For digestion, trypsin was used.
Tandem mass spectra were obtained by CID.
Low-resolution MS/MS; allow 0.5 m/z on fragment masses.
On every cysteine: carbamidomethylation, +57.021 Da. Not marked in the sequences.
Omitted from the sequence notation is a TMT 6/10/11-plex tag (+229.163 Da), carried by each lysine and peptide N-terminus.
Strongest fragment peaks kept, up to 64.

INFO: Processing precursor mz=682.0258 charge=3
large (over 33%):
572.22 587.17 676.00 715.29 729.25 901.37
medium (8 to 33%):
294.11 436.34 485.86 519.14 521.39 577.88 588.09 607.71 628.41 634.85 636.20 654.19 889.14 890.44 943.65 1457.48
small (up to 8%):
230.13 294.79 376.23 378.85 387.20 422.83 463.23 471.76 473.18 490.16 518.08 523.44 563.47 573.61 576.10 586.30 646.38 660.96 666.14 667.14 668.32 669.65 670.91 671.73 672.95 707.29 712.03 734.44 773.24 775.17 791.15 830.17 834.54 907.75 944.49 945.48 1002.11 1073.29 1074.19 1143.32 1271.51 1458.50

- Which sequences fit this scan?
  1. SRPGESAGGDAGWPNK	secure

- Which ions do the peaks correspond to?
  y3^2 294.11; y1 376.23; y4^2 387.20; b8^2 485.86; y2 490.16; b10^2 572.22; y3 587.17; y3+i 588.09; b11^2 607.71; p-18^3 676.00; b13^2 729.25; y4 773.24; y5 830.17; y6 901.37; y8 1073.29; y8+i 1074.19; b10 1143.32; b12 1271.51; b13 1457.48; b13+i 1458.50

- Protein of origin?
  Extracellular serine/threonine protein kinase FAM20C (Fam20c, Q5MJS3), residues 65 to 80.

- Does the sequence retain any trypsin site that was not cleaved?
  There are none.